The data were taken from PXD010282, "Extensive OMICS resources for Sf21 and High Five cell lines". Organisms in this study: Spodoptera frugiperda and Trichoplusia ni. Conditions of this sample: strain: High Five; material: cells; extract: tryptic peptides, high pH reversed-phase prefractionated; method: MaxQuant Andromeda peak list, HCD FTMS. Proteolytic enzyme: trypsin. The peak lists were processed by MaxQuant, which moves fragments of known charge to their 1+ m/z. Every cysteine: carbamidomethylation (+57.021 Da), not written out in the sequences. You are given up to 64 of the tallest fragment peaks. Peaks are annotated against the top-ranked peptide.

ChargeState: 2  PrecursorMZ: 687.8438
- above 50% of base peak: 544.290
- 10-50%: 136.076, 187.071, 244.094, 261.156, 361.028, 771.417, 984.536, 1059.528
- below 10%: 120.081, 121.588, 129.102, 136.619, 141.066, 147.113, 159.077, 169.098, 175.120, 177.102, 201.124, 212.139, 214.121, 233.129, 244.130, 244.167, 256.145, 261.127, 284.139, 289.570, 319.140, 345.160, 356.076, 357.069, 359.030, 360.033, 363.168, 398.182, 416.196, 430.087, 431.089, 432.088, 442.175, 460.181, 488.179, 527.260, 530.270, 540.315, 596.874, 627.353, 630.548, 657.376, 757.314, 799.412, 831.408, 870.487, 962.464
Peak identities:
| m/z | ion |
|---|---|
| 147.113 | y1 +K |
| 261.156 | y2 +N |
| 544.290 | y4 +PW |
| 657.376 | y5 +I |
| 771.417 | y6 +N |
| 870.487 | y7 +V |
| 984.536 | y8 +N |
| 187.071 | b2 +GE |
| 244.094 | b3 +G |
| 831.408 | b8 |
| 129.102 | y1-H2O |
| 244.130 | y2-NH3 |
| 527.260 | y4-NH3 |
| 488.179 | b5-NH3 |
| 159.077 | a2 |
| 214.121 | int. NV |
| 256.145 | int. PW-CO |
| 284.139 | int. PW |
| 319.140 | int. GFN |
| 398.182 | int. PWN |
| 120.081 | imm. F |
First choice: GEGFNVNIPWNK
Certainty: 99%
PTMs: none
Chemical formula: C63H91N17O18
Calculated monoisotopic mass: 1373.6728 Da
Backbone bonds with an ion: 9 of 11
Precursor neutral mass: 1373.673 Da